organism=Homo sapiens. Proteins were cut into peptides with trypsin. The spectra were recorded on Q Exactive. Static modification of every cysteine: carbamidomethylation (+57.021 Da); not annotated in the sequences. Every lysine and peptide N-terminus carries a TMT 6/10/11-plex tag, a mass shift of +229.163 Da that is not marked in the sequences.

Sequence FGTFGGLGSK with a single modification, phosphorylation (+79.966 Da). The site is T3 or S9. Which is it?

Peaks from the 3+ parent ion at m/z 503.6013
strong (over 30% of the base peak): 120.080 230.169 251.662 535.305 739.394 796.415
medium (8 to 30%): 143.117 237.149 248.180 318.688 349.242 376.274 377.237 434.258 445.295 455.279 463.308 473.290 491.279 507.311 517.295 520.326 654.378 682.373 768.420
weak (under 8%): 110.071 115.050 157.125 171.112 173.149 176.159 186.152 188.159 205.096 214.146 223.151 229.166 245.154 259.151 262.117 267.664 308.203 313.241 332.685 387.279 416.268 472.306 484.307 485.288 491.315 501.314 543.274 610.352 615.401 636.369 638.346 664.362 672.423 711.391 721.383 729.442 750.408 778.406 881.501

FGTFGGLGS(ph)K, modified at S9. A fit to b3 at 535.305, b5 at 739.394 and b6 at 796.415 is obtained with S9 and not with T3.

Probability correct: 0.99
Labelled peaks: y1 (376.274); y2 (543.274); b1 (377.237); b2 (434.258); b3 (535.305); b4 (682.373); b5 (739.394); b6 (796.415); y2-H3PO4 (445.295); y2-H3PO4^2 (223.151); y3-H3PO4^2 (251.662); y4-H3PO4 (615.401); y4-H3PO4^2 (308.203); y5-H3PO4 (672.423); y6-H3PO4 (729.442); b3-H2O (517.295); b4-H2O (664.362); b5-H2O (721.383); b6-H2O (778.406); a1 (349.242); a3 (507.311); a4 (654.378); a6 (768.420); internal-GG (115.050); internal-GL-CO (143.117); internal-GL (171.112); internal-FG (205.096); internal-FGG (262.117); F immonium (120.080); tag ion (230.169)